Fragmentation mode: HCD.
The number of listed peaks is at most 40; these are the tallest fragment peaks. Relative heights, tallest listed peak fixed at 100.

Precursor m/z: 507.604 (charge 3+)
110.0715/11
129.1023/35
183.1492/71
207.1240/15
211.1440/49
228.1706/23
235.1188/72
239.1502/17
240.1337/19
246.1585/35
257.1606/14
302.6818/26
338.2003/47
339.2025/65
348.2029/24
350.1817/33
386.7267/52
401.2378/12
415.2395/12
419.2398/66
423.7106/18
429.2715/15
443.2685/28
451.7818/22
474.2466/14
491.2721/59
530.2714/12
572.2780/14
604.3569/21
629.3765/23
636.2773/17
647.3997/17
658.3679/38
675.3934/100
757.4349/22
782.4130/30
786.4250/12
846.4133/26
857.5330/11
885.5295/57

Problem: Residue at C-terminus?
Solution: R = arginine.

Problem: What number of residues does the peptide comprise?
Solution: Residue count: 13.

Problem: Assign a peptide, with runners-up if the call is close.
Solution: KQPHLAPLQM(+15.99)DAR
Match confidence: 99%

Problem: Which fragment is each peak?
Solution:
imm H	110.0715
int(PL-28)	183.1492
int(PH-28)	207.1240
int(PL)	211.1440
int(PH)	235.1188
b2-18	239.1502
b2-17	240.1337
y2	246.1585
b2	257.1606
b5^2+	302.6818
b6^2+	338.2003
int(PLQ)	339.2025
int(PHL)	348.2029
b7^2+	386.7267
int(PHLA)	419.2398
y7^2+	423.7106
b8^2+	443.2685
b4-17	474.2466
b4	491.2721
y5-64	572.2780
b5	604.3569
int(PHLAPL)	629.3765
y5	636.2773
a6	647.3997
b6-17	658.3679
b6	675.3934
y7-64	782.4130
y7	846.4133
a8	857.5330
b8	885.5295

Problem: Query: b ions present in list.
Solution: b2, b4, b5, b6, b7 and b8.

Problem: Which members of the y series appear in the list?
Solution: y2, y5 and y7.